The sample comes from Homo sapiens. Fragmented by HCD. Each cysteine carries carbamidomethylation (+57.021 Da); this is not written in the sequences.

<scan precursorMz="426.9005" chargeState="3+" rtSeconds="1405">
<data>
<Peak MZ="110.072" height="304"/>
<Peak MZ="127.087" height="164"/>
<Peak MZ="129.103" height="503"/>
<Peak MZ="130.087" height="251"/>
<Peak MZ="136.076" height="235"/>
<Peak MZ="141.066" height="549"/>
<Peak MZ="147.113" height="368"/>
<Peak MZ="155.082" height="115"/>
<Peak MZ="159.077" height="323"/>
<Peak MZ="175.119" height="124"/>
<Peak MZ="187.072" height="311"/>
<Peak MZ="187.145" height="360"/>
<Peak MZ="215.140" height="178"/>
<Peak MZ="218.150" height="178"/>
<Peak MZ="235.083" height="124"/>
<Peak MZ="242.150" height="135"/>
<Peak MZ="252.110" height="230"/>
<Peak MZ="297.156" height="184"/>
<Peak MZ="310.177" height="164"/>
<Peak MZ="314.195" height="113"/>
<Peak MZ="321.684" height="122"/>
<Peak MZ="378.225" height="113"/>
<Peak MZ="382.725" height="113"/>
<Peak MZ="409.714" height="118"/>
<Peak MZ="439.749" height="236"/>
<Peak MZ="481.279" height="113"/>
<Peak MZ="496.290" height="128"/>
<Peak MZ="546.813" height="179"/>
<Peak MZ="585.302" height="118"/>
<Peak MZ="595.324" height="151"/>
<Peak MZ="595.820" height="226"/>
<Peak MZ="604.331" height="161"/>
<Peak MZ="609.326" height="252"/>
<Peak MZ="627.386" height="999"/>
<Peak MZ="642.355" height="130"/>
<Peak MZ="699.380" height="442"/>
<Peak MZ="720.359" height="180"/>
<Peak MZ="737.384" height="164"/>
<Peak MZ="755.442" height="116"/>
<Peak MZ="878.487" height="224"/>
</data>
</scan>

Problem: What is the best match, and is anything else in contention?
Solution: ADTINHPAQLAK (prob. 99%)

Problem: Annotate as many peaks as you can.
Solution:
147.113  y1
218.150  y2
627.386  y6
314.195  y6++
382.725  y7++
878.487  y8
439.749  y8++
496.290  y9++
546.813  y10++
604.331  y11++
187.072  b2
129.103  y1-H2O
130.087  y1-NH3
595.324  y11-H2O++
595.820  y11-NH3++
159.077  a2
187.145  int(TI-CO)
215.140  int(TI)
242.150  int(QL)
252.110  int(NH)
297.156  int(PAQ)
481.279  int(PAQLA)
110.072  imm H

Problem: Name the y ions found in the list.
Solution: y1, y2, y6, y7, y8, y9, y10 and y11.

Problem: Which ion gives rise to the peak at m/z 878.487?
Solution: The ion y8 gives the peak at m/z 878.487; it corresponds to the last 8 residues (NHPAQLAK), charge 1+.